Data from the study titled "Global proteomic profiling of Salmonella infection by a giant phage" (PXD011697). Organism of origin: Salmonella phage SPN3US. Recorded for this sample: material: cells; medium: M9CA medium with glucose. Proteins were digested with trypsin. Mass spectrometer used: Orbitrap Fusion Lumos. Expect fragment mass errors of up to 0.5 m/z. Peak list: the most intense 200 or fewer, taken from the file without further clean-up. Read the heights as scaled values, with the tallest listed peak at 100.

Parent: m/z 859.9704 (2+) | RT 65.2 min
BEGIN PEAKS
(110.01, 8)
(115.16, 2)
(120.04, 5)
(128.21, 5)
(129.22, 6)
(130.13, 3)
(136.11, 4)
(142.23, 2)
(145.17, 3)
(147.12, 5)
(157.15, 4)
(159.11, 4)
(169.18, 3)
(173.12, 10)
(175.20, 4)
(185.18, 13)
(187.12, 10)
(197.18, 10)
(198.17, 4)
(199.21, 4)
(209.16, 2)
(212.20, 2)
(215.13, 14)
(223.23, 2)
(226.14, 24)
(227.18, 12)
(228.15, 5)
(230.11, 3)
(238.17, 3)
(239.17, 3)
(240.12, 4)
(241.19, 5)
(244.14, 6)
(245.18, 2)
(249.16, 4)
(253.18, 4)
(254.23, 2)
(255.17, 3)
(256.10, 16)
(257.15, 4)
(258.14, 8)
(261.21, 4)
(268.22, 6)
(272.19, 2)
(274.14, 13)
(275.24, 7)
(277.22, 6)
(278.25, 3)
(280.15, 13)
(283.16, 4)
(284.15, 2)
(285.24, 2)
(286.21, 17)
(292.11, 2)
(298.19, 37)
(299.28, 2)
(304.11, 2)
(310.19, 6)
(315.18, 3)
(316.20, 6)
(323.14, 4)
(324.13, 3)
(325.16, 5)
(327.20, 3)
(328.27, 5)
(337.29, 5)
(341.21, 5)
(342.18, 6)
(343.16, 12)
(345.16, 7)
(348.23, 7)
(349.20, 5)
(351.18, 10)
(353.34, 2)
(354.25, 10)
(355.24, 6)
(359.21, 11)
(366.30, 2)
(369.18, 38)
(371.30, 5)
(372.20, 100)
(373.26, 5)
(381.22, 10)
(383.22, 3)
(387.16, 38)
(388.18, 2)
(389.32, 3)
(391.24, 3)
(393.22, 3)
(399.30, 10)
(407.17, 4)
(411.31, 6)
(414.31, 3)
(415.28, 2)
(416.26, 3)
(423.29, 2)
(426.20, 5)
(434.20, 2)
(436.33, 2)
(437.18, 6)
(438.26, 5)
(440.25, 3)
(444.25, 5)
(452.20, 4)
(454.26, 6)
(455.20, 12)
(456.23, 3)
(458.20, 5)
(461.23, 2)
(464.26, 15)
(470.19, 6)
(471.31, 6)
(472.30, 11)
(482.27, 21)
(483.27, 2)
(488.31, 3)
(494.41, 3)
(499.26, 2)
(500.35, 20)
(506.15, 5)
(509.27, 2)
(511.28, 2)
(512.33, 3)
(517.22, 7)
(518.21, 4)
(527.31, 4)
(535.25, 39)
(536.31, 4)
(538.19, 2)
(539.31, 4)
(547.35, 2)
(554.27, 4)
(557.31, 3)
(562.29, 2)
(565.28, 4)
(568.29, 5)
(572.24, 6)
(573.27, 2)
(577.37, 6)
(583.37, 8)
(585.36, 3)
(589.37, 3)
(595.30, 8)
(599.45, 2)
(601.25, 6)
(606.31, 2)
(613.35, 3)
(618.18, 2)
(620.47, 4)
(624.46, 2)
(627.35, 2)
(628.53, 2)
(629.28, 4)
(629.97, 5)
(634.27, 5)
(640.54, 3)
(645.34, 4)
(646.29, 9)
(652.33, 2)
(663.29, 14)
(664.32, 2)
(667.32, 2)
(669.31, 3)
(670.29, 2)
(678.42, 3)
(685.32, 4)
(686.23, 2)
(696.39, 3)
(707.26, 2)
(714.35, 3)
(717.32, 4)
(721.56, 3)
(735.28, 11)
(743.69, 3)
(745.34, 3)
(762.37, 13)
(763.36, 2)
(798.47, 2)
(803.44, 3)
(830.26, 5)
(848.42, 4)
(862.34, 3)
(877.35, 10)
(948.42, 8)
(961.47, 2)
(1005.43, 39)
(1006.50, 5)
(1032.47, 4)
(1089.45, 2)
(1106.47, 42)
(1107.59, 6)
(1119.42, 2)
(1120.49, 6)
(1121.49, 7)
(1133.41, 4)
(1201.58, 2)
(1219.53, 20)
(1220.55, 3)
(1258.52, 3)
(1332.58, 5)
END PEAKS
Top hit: LTTALLTGADVQYPQK, 99%
Modified residues: none | Molecular formula: C77H127N19O25 | Calculated monoisotopic mass: 1717.9251 Da | Mass error: +0.7 ppm | Intensity explained: 45% | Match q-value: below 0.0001 | From protein: Putative virion structural protein 10 (SPN3US_0084, G5DEH7) | Organism: Salmonella phage | Precursor neutral mass: 1717.926 Da | Order taken from the database: L1-T2, P14-Q15
Identified fragments: 147.12 is y1; 372.20 is y3; 535.25 is y4; 663.29 is y5; 762.37 is y6; 877.35 is y7; 948.42 is y8; 1005.43 is y9; 1106.47 is y10; 1219.53 is y11; 215.13 is b2; 316.20 is b3; 387.16 is b4; 500.35 is b5; 613.35 is b6; 714.35 is b7; 258.14 is y2-NH3; 354.25 is y3-H2O; 517.22 is y4-H2O; 646.29 is y5-NH3; 745.34 is y6-NH3; 1089.45 is y10-NH3; 1201.58 is y11-H2O; 197.18 is b2-H2O; 298.19 is b3-H2O; 369.18 is b4-H2O; 482.27 is b5-H2O; 595.30 is b6-H2O; 696.39 is b7-H2O; 187.12 is a2; 359.21 is a4; 472.30 is a5; 585.36 is a6; 136.11 is imm(Y); 373.26 is y3 13C; 388.18 is b4 13C; 483.27 is b5-H2O 13C; 536.31 is y4 13C; 664.32 is y5 13C; 763.36 is y6 13C; 1006.50 is y9 13C; 1107.59 is y10 13C; 1220.55 is y11 13C